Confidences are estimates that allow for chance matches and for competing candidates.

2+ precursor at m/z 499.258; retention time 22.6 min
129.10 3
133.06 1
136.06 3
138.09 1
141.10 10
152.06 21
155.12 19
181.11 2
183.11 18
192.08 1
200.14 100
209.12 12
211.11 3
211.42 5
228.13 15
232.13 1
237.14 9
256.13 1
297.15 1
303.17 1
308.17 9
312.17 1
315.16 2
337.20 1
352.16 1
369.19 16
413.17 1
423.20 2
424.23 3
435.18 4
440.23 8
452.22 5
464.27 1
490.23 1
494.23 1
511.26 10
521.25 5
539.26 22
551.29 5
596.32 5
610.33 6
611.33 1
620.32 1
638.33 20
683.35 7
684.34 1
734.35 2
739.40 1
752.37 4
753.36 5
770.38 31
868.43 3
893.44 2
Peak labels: 200.14 [a2], 770.38 [y8], 369.19 [y3], 228.13 [b2], 237.14 [internal HV], 308.17 [internal VAH], 440.23 [y4], 683.35 [y7], 596.32 [y6], 753.36 [y8-NH3], 752.37 [y8-H2O], 211.11 [b2-NH3], 424.23 [b9-H2O²⁺], 423.20 [y4-NH3], 315.16 [b3], 232.13 [y2], 297.15 [b3-H2O], 133.06 [y1], 352.16 [y3-NH3]
Proposed sequence: NISSGVAHVN
Confidence: 99%
PTMs: none; Calculated monoisotopic mass: 996.4989 Da; Intensity explained: 54%; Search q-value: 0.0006; Protein: Small ribosomal subunit protein uS11 (rpsK, Q57CT1); Protein positions: 15-24; Observed mass: 996.501 Da; Peptide ends: one end was not made by the enzyme; Stretches of unproven order: N1-I2, G5-V6

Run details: Taxon: Brucella abortus. Brucella abortus was exposed for 3 h to seven single stresses (serum, nutrient starvation, acid/heat/salt/osmotic, peroxide/nitric oxide, oxygen deficiency, iron limitation, polymyxin B) and a combined multi-stress, then compared with a control grown in tryptic soy broth. Label-free proteomics quantified the proteome changes, with two biological and two technical replicates per condition. Conditions of this sample: strain: 104-M; material: cells. Protein cleavage by trypsin. Acquisition instrument: Q Exactive.